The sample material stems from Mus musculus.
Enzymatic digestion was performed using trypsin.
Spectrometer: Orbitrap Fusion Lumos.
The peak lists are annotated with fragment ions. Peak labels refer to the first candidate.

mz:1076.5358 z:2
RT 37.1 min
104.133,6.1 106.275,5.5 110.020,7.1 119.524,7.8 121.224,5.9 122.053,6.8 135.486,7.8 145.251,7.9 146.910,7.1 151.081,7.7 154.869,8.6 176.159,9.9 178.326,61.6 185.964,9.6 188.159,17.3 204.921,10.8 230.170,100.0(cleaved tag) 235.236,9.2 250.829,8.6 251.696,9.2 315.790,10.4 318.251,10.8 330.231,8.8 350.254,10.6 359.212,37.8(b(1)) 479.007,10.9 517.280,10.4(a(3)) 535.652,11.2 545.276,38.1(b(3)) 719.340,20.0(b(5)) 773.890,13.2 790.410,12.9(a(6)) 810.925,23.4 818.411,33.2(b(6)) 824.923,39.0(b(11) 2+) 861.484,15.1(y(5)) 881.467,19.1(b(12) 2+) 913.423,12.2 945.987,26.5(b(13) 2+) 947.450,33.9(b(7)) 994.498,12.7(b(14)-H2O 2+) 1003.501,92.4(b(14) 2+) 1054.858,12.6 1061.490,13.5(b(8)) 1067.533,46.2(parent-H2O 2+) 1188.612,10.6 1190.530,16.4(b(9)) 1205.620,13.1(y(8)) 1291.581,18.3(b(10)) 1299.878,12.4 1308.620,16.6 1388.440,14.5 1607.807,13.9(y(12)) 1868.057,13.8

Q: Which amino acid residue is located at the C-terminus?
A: Glutamine, i.e. Q.

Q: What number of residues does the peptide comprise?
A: Residue count: 15.

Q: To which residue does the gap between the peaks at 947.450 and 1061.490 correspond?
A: The spacing of 114.040 matches asparagine (N), whose residue mass is 114.043.

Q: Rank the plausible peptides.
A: [TMT6plex]-EGESSVENETK[TMT6plex]LEDQ, probability 99%